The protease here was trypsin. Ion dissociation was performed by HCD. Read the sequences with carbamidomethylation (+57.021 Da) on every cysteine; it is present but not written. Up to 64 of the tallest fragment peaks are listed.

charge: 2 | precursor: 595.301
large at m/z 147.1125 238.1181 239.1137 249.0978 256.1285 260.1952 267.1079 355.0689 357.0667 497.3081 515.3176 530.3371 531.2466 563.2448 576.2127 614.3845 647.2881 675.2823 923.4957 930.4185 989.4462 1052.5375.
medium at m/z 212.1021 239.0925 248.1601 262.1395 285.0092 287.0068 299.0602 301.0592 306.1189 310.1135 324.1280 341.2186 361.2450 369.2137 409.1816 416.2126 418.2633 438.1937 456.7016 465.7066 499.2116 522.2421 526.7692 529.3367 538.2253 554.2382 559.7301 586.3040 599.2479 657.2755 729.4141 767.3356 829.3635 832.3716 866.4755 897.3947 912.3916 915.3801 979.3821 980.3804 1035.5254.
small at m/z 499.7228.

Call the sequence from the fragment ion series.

Charge 2+ and m/z 595.301 put the neutral mass of the precursor at 1188.587 Da.

y series, reading in from the C-terminus, initial value water plus a proton (19.018):
y1 147.1125: +128.0947 = K
y2 260.1952: +113.0827 = L/I
y3 361.2450: +101.0498 = T
y4 418.2633: +57.0183 = G
y5 515.3176: +97.0543 = P
y6 614.3845: +99.0669 = V
y7 729.4141: +115.0296 = D
y8 866.4755: +137.0614 = H
y9 923.4957: +57.0202 = G
y10 1052.5375: +129.0418 = E
From the last y ion up to MH+: 137.06 = H

Here is the b series, read from the N-terminus and starting from a proton (1.007):
b2 267.1079: +266.1006 = possibly E + H (order not shown)
b3 324.1280: +57.0201 = G
b5 576.2127: +252.0847 = possibly D + H (order not shown)
b6 675.2823: +99.0696 = V
b8 829.3635: +154.0812 = possibly G + P (order not shown)
b9 930.4185: +101.0550 = T
MH+ minus water minus the last b ion: 241.17 = possibly K + L/I (order not shown)

The spectrum is assigned to HEGHDVPGTLK, calculated mass 1188.589 Da. Telling L from I takes more than these masses.

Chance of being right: 99%
Peak labels: y1 (147.1125) | internal-PGT-H2O (238.1181) | a2 (239.1137) | b2-H2O (249.0978) | internal-PGT (256.1285) | y2 (260.1952) | b2 (267.1079) | b3-H2O (306.1189) | internal-GHD (310.1135) | b3 (324.1280) | y3 (361.2450) | internal-PGTL (369.2137) | internal-GHDV (409.1816) | y4 (418.2633) | b9-H2O++ (456.7016) | b9++ (465.7066) | y5-H2O (497.3081) | y5 (515.3176) | b10++ (522.2421) | y10++ (526.7692) | b5 (576.2127) | prec-H2O++ (586.3040) | y6 (614.3845) | a6 (647.2881) | b6-H2O (657.2755) | b6 (675.2823) | y7 (729.4141) | b8 (829.3635) | y8 (866.4755) | b9-H2O (912.3916) | y9 (923.4957) | b9 (930.4185) | y10-NH3 (1035.5254) | y10 (1052.5375)